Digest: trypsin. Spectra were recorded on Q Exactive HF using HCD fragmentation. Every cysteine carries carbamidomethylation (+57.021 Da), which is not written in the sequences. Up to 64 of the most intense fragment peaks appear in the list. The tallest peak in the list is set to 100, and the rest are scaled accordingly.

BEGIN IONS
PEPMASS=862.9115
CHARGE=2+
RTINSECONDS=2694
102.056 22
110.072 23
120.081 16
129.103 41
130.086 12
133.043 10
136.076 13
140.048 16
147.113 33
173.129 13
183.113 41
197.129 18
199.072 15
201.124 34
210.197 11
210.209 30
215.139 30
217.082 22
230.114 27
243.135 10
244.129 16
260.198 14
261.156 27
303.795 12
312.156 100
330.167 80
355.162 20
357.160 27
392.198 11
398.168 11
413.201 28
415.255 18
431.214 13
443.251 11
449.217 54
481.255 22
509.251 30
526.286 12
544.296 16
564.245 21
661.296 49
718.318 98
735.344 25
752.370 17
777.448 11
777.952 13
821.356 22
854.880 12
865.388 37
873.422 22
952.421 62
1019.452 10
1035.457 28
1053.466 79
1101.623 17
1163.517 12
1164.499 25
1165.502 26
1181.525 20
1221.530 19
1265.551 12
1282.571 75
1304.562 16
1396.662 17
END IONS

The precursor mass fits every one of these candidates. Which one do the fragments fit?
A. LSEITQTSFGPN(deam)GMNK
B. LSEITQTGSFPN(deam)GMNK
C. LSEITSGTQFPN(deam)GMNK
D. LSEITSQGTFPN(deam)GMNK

A, that is, LSEITQTSFGPN(deam)GMNK. Matched ions (b and y): 16 for A, 14 for B, 12 for C and 12 for D.

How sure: firm
Fragment assignments: {"y1": 147.11, "y2": 261.16, "y3": 392.20, "y4": 449.22, "y5": 564.25, "y6": 661.30, "y7": 718.32, "y8": 865.39, "y9": 952.42, "y10": 1053.47, "y11": 1181.53, "y12": 1282.57, "b2": 201.12, "b3": 330.17, "b4": 443.25, "b5": 544.30, "y1-H2O": 129.10, "y1-NH3": 130.09, "y2-NH3": 244.13, "y10-H2O": 1035.46, "y11-H2O": 1163.52, "y11-NH3": 1164.50, "y12-NH3": 1265.55, "b2-H2O": 183.11, "b3-H2O": 312.16, "b5-H2O": 526.29, "a2": 173.13, "a4": 415.26, "int IT-H2O": 197.13, "int SE-H2O": 199.07, "int IT": 215.14, "int SE": 217.08, "int TQ": 230.11, "int EI": 243.14, "int SEIT": 431.21, "immonium E": 102.06, "immonium F": 120.08, "y11-NH3 isotope": 1165.50}